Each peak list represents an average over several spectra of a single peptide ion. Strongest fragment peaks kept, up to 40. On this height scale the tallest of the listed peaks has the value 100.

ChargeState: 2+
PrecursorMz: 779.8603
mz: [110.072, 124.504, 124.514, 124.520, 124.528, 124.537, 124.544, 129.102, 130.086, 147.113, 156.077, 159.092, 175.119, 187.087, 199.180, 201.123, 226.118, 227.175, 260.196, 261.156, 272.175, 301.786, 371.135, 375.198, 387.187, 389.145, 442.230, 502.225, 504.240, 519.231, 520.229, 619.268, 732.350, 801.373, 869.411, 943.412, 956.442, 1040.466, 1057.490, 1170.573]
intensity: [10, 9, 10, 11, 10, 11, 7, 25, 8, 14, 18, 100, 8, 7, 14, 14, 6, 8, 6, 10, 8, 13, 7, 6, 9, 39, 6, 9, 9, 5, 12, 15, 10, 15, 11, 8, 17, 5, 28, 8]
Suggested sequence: SDWLTSHIDENNK (confident, 99%)
Molecular formula: C66H99N19O25
Cleavages seen: 10 of 12
From protein: Uncharacterized protein YddB (yddB, P31827)
Position in protein: 190-202
Organism: Escherichia coli
Residues the ladder does not order: S1-W3
Assignments: [(110.072, "immonium H"), (129.102, "y1-H2O"), (130.086, "y1-NH3"), (147.113, "y1"), (159.092, "immonium W"), (261.156, "y2"), (371.135, "b3-H2O"), (375.198, "y3"), (389.145, "b3"), (502.225, "b4"), (504.240, "y4"), (619.268, "y5"), (732.350, "y6"), (869.411, "y7"), (956.442, "y8"), (1040.466, "y9-NH3"), (1057.490, "y9"), (1170.573, "y10")]

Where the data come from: This sample is of Escherichia coli origin. Method used for fragmentation: HCD.